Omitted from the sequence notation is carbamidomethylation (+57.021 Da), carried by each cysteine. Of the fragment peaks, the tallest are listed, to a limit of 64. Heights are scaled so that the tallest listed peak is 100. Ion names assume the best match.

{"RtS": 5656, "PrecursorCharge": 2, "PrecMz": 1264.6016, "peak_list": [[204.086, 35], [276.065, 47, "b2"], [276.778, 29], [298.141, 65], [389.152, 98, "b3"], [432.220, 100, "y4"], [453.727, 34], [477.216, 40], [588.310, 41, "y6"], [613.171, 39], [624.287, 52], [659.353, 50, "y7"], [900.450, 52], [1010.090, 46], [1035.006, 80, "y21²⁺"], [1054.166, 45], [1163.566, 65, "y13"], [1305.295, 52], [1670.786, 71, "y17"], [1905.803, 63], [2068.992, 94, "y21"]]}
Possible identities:
#1 DCLAPSTLCSFLSSSSGVAGVGAER | strong, 90%
Modifications: only the fixed ones; Elemental formula: C104H170N30O39S2; Calculated mass: 2527.1683 Da; Precursor error: +8.0 ppm; Intensity explained: 54%; Backbone bonds with an ion: 8 of 24; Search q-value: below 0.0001; Protein match: Calcium/calmodulin-dependent protein kinase type 1D (Camk1d, Q8BW96); Position in protein: 346-370; Measured neutral mass: 2527.189 Da

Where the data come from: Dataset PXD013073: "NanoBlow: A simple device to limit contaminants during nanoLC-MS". Source organism: Mus musculus. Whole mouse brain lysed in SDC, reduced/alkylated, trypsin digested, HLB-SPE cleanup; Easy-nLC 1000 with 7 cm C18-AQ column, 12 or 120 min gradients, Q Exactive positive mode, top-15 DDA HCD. Recorded for this sample: material: brain tryptic digest; dose: 100 ng peptide injected. Cleavage enzyme: trypsin. Instrument used: Q Exactive. Fragmentation used: HCD.